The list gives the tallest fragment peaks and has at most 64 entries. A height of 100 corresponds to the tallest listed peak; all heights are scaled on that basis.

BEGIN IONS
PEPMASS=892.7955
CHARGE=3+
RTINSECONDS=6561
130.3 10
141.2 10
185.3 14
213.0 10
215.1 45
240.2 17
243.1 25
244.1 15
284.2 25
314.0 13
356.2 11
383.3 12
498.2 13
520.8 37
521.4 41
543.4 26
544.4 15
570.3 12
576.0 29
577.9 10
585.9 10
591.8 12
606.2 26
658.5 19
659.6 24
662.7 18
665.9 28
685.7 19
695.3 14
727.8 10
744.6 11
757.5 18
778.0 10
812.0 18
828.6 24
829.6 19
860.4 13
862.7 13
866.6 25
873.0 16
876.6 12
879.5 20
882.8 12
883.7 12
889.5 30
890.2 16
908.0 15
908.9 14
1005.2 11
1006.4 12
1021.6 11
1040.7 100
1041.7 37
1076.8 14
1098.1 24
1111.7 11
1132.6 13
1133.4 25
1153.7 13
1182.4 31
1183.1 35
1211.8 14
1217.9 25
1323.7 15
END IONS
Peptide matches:
1) ELAPDWVIEHFDALPDAVDALLAR (probable)
Modified residues: none | Error: +1.9 ppm | Bond coverage: 8 of 23 | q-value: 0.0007 | Protein match: Phosphoglycolate phosphatase (TK0001_3577, A0A2N9AS69) | Position in protein: 210-233 | Organism: Methylorubrum extorquens | Order not shown by the fragments: E1-L2, P4-A13, P15-D16, A20-R24
Peak annotations: 215.1: a2; 243.1: b2; 383.3: a4; 520.8: y10^2+; 543.4: y5; 658.5: y6; 757.5: y7; 828.6: y8; 1040.7: y10; 1041.7: y10 13C; 1153.7: y11; 1182.4: y21^2+; 1217.9: y22^2+

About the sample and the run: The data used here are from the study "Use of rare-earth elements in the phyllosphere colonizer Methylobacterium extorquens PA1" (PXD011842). Sample: Methylorubrum extorquens PA1. Recorded for this sample: strain: PA1; material: bacterial cells. The protease used was trypsin. Spectra were acquired by HCD fragmentation; the instrument was Orbitrap Fusion. Fragment m/z values are accurate only to about 0.5.